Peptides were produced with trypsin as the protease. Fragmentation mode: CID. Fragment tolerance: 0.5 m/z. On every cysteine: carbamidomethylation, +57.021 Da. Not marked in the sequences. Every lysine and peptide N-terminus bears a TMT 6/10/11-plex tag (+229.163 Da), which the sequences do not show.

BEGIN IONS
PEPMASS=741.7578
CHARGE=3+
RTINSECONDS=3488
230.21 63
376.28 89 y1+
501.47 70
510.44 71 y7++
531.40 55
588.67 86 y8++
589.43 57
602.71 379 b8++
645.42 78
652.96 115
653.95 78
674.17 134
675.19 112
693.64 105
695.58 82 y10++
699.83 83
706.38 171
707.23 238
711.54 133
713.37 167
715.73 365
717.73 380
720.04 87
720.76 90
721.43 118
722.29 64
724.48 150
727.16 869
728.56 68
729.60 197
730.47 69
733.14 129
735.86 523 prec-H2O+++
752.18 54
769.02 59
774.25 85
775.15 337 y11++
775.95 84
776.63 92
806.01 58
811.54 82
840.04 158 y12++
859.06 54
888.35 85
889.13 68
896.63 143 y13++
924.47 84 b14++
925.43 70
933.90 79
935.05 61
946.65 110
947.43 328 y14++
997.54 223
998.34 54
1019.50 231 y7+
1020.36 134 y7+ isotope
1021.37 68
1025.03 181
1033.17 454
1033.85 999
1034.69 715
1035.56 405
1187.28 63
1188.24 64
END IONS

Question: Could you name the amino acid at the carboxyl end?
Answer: K = lysine.

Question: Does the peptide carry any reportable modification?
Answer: No modifications to list.

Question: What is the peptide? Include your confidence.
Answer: TTLECTLRPGLVYNK
Estimated confidence: confident

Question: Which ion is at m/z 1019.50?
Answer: You are looking at y7+ at m/z 1019.50, which corresponds to the last 7 residues (PGLVYNK), charge 1+.

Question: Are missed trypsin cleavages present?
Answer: The peptide contains none.

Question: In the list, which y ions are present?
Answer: y1, y7, y8, y10, y11, y12, y13 and y14.

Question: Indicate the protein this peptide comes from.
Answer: Sprouty-related, EVH1 domain-containing protein 3 (Spred3, Q6P6N5), residues 60 to 74.